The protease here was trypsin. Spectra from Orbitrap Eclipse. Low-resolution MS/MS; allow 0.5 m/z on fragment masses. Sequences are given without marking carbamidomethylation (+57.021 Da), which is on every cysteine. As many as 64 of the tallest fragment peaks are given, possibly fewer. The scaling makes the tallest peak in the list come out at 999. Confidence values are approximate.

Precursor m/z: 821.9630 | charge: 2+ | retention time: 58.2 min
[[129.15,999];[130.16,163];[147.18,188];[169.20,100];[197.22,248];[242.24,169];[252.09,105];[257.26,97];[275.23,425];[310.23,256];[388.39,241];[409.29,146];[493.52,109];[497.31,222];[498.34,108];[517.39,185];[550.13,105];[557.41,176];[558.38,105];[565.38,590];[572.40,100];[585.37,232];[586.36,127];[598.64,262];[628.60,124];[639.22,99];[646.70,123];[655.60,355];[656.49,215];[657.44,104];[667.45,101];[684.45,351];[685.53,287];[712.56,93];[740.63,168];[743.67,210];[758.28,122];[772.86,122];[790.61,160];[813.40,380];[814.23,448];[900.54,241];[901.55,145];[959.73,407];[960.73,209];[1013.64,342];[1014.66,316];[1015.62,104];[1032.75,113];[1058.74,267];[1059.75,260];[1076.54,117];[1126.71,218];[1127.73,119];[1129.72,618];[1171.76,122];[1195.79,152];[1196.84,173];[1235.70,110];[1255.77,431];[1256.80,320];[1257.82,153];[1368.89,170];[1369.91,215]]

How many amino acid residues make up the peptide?
It contains 14 residues.

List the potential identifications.
1. YGINHVTDLIEIKK (99%)

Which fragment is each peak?
147.18 is y1, 275.23 is y2, 388.39 is y3, 517.39 is y4, 743.67 is y6, 959.73 is y8, 1058.74 is y9, 1195.79 is y10, 598.64 is y10^2+, 655.60 is y11^2+, 585.37 is b5, 684.45 is b6, 900.54 is b8, 1013.64 is b9, 1126.71 is b10, 1255.77 is b11, 628.60 is b11^2+, 1368.89 is b12, 129.15 is y1-18, 257.26 is y2-18, 667.45 is b6-17, 557.41 is a5, 813.40 is p-18^2+, 901.55 is b8 M+1, 960.73 is y8 M+1, 1127.73 is b10 M+1, 1256.80 is b11 M+1

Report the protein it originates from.
60S ribosomal protein L7a (RPL7A, A0A125YW75), residues 145 to 158.

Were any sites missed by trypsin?
After K13; 1 in total.

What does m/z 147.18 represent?
m/z 147.18: y1, the last residue (K), charge 1+.

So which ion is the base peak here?
Peak at m/z 129.15, assigned y1-18: the last residue (K), charge 1+ after loss of water.